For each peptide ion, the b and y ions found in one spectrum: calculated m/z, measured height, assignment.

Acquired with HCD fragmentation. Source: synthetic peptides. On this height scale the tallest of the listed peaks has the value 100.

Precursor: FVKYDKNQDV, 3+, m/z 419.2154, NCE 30
118.086	100 = y1
233.113	18 = y2
247.144	42 = b2
375.239	14 = b3
505.251	35 = y8++
538.302	21 = b4
554.785	20 = y9++
569.780	26 = b9++
603.310	19 = y5
718.337	30 = y6
881.400	50 = y7

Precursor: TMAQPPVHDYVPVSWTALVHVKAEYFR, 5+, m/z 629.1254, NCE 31
175.119	25 = y1
233.095	51 = b2
304.133	19 = b3
432.191	18 = b4
478.602	8 = y12+++
485.251	13 = y3
525.280	31 = y8++
570.761	25 = b10++
574.814	21 = y9++
620.295	42 = b11++
631.356	32 = y10++
635.012	17 = y16+++
666.875	63 = y11++
668.821	7 = b12++
685.330	19 = y5
717.399	100 = y12++
722.390	12 = y18+++
810.438	32 = y13++
813.425	40 = y6
843.442	12 = b23+++
853.954	63 = y14++
903.489	8 = y15++
904.143	17 = y23+++
912.494	23 = y7
952.015	17 = y16++
1049.553	27 = y8
1148.621	9 = y9
1239.583	16 = b11

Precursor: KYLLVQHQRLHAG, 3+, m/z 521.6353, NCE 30
147.076	7 = y2
284.135	7 = y3
292.166	6 = b2
397.219	2 = y4
405.250	3 = b3
409.723	8 = y7++
441.763	2 = b7++
473.752	6 = y8++
505.793	1 = b8++
518.334	3 = b4
523.286	20 = y9++
553.320	7 = y5
579.828	32 = y10++
583.843	3 = b9++
617.402	4 = b5
636.370	83 = y11++
640.385	5 = b10++
681.379	11 = y6
708.915	11 = b11++
717.902	100 = y12++
745.461	2 = b6
818.438	14 = y7
946.497	7 = y8
1045.565	3 = y9
1158.649	2 = y10

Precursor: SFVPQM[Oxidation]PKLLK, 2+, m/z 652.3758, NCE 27
147.113	4 = y1
235.108	67 = b2
260.197	3 = y2
334.176	14 = b3
373.281	2 = y3
437.265	1 = y7++
485.791	100 = y8++
535.326	22 = y9++
559.287	3 = b5
598.429	6 = y5
608.860	1 = y10++
706.323	1 = b6
745.464	4 = y6
873.523	2 = y7
970.575	80 = y8
1044.555	1 = b9
1069.644	4 = y9
1157.639	2 = b10

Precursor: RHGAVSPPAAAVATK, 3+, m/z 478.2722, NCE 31
147.113	6 = y1
176.098	3 = b3++
211.617	12 = b4++
248.160	7 = y2
261.151	8 = b5++
294.167	4 = b2
304.667	26 = b6++
319.198	11 = y3
351.189	5 = b3
353.193	23 = b7++
364.719	33 = y8++
401.720	2 = b8++
413.245	100 = y9++
418.266	7 = y4
422.226	35 = b4
437.238	2 = b9++
456.761	1 = y10++
472.757	1 = b10++
489.303	8 = y5
521.294	29 = b5
560.340	17 = y6
608.326	76 = b6
631.377	23 = y7
728.430	99 = y8
825.483	26 = y9
873.469	1 = b9
912.515	4 = y10

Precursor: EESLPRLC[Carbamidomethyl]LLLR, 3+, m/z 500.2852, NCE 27
175.119	1 = y1
201.147	1 = y3++
257.689	1 = y4++
259.092	1 = b2
288.203	1 = y2
337.705	1 = y5++
346.124	1 = b3
401.287	2 = y3
472.297	3 = y7++
514.371	2 = y4
520.823	100 = y8++
577.366	5 = y9++
620.882	29 = y10++
674.402	1 = y5
685.403	2 = y11++
787.486	1 = y6

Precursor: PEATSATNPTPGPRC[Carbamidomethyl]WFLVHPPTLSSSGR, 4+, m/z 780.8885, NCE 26
175.119	3 = y1
227.103	48 = b2
298.140	26 = b3
399.187	13 = b4
402.714	5 = y8++
451.241	100 = y9++
486.219	4 = b5
493.237	2 = y5
519.770	16 = y10++
557.257	5 = b6
569.304	2 = y11++
658.304	2 = b7
707.368	2 = y7
717.702	4 = y19+++
740.693	12 = b20+++
783.736	28 = y21+++
804.421	12 = y8
821.750	12 = y22+++
855.432	19 = y23+++
879.111	15 = y24+++
901.474	40 = y9
908.122	24 = y25+++
935.931	2 = b17++
941.805	17 = y26+++
950.486	3 = y16++
965.484	40 = y27+++
970.448	2 = b10
992.473	5 = b18++
1008.498	9 = y28+++
1038.533	6 = y10
1042.007	6 = b19++
1076.049	2 = y19++
1110.536	10 = b20++

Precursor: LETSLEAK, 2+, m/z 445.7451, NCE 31
147.113	20 = y1
218.150	22 = y2
243.134	44 = b2
344.182	2 = b3
347.193	11 = y3
431.214	8 = b4
460.277	8 = y4
547.309	15 = y5
648.356	100 = y6
777.399	38 = y7

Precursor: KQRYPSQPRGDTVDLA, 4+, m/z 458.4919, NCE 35
203.139	12 = y2
257.161	1 = b2
288.666	1 = b4++
329.179	1 = b8+++
337.193	2 = b5++
380.709	4 = b6++
381.212	2 = b9+++
400.220	1 = b10+++
413.262	3 = b3
438.562	26 = b11+++
444.738	6 = b7++
472.244	35 = b12+++
472.246	35 = y9++
505.267	5 = b13+++
543.609	51 = b14+++
571.315	2 = b9++
576.325	2 = b4
599.826	1 = b10++
657.339	28 = b11++
707.863	33 = b12++
757.397	11 = b13++
814.911	100 = b14++
871.453	1 = b15++
888.469	2 = b7

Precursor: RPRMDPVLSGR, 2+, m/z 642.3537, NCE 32
175.119	10 = y1
232.140	1 = y2
254.161	8 = b2
319.172	2 = y3
328.668	3 = b5++
410.262	4 = b3
483.271	1 = b8++
515.777	2 = y9++
541.303	2 = b4
555.298	2 = b10++
564.303	38 = y10++
628.378	100 = y6
656.330	49 = b5
743.405	2 = y7
874.445	3 = y8
1030.546	3 = y9
1109.588	2 = b10
1127.599	7 = y10

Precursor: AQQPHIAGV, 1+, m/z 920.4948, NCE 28
328.162	20 = b3
496.288	14 = y5
562.273	59 = b5
593.341	100 = y6
675.357	96 = b6
746.394	41 = b7
803.416	16 = b8

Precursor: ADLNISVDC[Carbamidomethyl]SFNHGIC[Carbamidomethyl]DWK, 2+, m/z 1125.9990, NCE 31
147.113	14 = y1
187.071	5 = b2
300.155	35 = b3
333.192	100 = y2
414.198	90 = b4
448.219	6 = y3
527.282	43 = b5
608.250	38 = y4
614.314	6 = b6
721.334	5 = y5
778.355	46 = y6
862.861	22 = y14++
915.414	28 = y7
919.403	13 = y15++
959.907	5 = b17++
976.425	6 = y16++
1029.457	14 = y8
1032.967	5 = y17++
1176.526	13 = y9
1263.557	7 = y10
1423.588	16 = y11
1538.615	20 = y12
1724.716	5 = y14

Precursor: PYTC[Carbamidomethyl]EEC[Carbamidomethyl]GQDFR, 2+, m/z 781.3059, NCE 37
175.119	16 = y1
261.123	27 = b2
322.187	100 = y2
362.171	8 = b3
391.666	1 = y6++
437.214	5 = y3
522.202	2 = b4
565.273	2 = y4
600.724	1 = y9++
622.294	12 = y5
651.244	1 = b5
651.248	1 = y10++
780.287	1 = b6
782.325	19 = y6
911.368	17 = y7
1040.410	15 = y8
1200.441	16 = y9
1240.425	1 = b10
1301.489	25 = y10
1464.552	9 = y11